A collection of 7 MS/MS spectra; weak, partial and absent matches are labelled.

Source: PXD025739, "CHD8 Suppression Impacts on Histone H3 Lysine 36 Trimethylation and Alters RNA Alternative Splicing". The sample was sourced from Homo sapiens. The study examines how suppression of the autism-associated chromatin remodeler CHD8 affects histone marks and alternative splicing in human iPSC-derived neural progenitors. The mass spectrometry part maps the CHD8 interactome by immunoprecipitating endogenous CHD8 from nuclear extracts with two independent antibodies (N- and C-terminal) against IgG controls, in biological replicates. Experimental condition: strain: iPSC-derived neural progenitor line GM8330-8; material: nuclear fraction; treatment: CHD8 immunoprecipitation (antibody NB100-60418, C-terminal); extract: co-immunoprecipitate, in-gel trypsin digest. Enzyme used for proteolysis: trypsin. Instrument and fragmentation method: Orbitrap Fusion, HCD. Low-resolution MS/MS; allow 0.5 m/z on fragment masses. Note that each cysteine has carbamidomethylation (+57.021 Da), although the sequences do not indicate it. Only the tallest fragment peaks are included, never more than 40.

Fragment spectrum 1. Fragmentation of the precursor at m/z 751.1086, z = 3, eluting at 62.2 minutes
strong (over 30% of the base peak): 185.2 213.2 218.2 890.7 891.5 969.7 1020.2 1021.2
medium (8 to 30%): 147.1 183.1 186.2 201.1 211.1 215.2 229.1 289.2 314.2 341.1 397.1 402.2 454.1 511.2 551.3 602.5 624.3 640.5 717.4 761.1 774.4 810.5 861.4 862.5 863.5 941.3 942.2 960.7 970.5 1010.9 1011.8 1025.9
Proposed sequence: VLTGTPLRPGVSIVSGN[+0.9840]TVLAAK - 98%
Bond coverage: 12 of 22 | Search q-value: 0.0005 | Protein match: Chromodomain-helicase-DNA-binding protein 8 (CHD8, Q9HCK8)
Assigned peaks:
  147.1 y(1)
  185.2 a(2)
  201.1 y(2)-NH3
  213.2 b(2)
  218.2 y(2)
  289.2 y(3)
  314.2 b(3)
  402.2 y(4)
  551.3 b(6)-H2O
  602.5 y(6)
  717.4 y(7)
  774.4 y(8)
  810.5 a(8)
  861.4 y(9)
  862.5 y(9) M+1
  890.7 y(18)^2
  941.3 y(19)^2
  960.7 y(20)-H2O^2 or y(10)
  969.7 y(20)^2
  1020.2 y(21)^2

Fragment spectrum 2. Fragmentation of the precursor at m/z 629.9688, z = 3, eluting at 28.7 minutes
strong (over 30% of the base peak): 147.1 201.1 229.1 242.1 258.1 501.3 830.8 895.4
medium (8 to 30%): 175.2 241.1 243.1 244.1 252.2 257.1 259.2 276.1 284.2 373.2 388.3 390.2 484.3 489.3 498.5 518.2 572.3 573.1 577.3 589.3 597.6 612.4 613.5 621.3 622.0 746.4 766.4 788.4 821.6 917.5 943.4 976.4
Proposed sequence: VEEEEERNQ[+0.9840]ILQNEK - 40%; else VEEEEERN[+0.9840]QILQNEK - 40%
Protein match: Myosin-10 (MYH10, P35580)
Assigned peaks for the leading candidate:
  147.1 y(1)
  201.1 a(2)
  229.1 b(2)
  258.1 y(2)-H2O
  276.1 y(2)
  390.2 y(3)
  518.2 y(4)
  572.3 y(9)^2
  821.6 y(13)-H2O^2
  830.8 y(13)^2
  895.4 y(14)^2

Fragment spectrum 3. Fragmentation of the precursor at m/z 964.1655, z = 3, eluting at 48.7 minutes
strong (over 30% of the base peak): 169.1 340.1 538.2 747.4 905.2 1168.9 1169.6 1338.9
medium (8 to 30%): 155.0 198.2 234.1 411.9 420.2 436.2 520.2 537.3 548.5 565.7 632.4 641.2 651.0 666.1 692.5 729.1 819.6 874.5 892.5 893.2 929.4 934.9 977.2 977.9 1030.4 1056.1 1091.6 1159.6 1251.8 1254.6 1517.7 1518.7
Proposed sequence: GSAPAGNPGATGPPLKPAVTLTSTPTQ[+0.9840]GESK - 80%
Assigned peaks:
  198.2 b(3)-H2O
  234.1 y(2)
  420.2 y(4)
  537.3 b(7)-H2O
  538.2 b(7)-NH3
  747.4 y(7)
  892.5 y(28)^3
  977.2 y(19)^2
  1056.1 y(21)^2
  1091.6 y(22)^2
  1159.6 y(24)-H2O^2
  1168.9 y(24)^2
  1254.6 y(26)^2
  1517.7 y(15)

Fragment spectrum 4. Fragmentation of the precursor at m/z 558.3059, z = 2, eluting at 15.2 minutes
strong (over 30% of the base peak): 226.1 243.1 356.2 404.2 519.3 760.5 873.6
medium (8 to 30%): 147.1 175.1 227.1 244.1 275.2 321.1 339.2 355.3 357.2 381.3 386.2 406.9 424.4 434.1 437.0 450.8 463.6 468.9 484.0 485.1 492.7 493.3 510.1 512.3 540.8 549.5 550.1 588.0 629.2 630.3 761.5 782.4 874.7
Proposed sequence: NQILQN[+0.9840]EKK - 99%
Bond coverage: 6 of 8 | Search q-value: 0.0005 | Protein match: Myosin-10 (MYH10, P35580)
Assigned peaks:
  147.1 y(1)
  226.1 b(2)-NH3
  243.1 b(2)
  275.2 y(2)
  339.2 b(3)-NH3
  356.2 b(3)
  357.2 b(3) M+1
  404.2 y(3)
  519.3 y(4)
  549.5 p-H2O^2
  630.3 y(5)-NH3
  760.5 y(6)
  761.5 y(6) M+1
  873.6 y(7)

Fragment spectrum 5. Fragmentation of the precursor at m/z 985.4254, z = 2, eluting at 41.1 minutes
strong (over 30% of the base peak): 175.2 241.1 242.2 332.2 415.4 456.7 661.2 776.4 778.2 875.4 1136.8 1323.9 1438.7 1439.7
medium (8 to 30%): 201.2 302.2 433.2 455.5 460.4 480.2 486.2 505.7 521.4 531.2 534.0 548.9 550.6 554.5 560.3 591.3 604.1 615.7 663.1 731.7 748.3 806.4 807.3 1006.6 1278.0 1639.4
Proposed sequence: MAETVDTSEMVN[+0.9840]GATEQR - 99%
Bond coverage: 10 of 17 | Protein match: Spectrin beta chain, non-erythrocytic 1 (SPTBN1, Q01082)
Assigned peaks:
  175.2 y(1) or a(2)
  332.2 b(3)
  433.2 b(4)
  604.1 y(5)
  661.2 y(6)
  748.3 b(7)
  776.4 y(7)
  807.3 a(8)
  875.4 y(8)
  1006.6 y(9)
  1323.9 y(12)
  1438.7 y(13)

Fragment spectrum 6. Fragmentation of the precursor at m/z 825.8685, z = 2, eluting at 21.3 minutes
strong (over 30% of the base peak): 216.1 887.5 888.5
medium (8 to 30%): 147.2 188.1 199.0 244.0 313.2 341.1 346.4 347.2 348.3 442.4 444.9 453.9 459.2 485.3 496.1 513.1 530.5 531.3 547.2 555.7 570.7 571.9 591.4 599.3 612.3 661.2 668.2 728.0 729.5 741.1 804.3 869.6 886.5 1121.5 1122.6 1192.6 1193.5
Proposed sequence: NTDQASM[+15.9949]PENTVAQ[+0.9840]K - 90%
Bond coverage: 7 of 14 | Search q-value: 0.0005 | Protein match: Myosin-10 (MYH10, P35580)
Assigned peaks:
  147.2 y(1)
  188.1 a(2)
  199.0 b(2)-NH3
  216.1 b(2)
  313.2 b(3)-H2O
  347.2 y(3)
  459.2 b(4)
  513.1 b(5)-NH3
  547.2 y(5)
  599.3 b(6)-H2O
  887.5 y(8)
  888.5 y(8) M+1
  1121.5 y(10)
  1122.6 y(10) M+1
  1192.6 y(11)

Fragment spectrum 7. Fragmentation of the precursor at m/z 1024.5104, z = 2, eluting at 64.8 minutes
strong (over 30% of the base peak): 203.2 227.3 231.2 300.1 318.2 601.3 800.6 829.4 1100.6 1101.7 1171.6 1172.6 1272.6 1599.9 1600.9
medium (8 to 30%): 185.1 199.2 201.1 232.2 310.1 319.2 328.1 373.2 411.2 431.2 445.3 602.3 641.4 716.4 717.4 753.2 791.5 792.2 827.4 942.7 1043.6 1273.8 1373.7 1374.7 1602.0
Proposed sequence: MVSMPQ[+0.9840]TTAGTILDGVNVGR - 90%
Bond coverage: 14 of 19 | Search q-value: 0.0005 | Protein match: Supervillin (SVIL, O95425)
Assigned peaks:
  203.2 a(2)
  231.2 b(2)
  232.2 y(2)
  300.1 b(3)-H2O
  318.2 b(3)
  431.2 b(4)-H2O
  445.3 y(4)
  601.3 y(6)
  602.3 y(6) M+1
  716.4 y(7)
  791.5 y(16)-H2O^2
  800.6 y(16)^2
  829.4 y(8)
  942.7 y(9)
  1043.6 y(10)
  1100.6 y(11)
  1101.7 y(11) M+1
  1171.6 y(12)
  1272.6 y(13)
  1273.8 y(13) M+1
  1373.7 y(14)
  1599.9 y(16)
  1600.9 y(16) M+1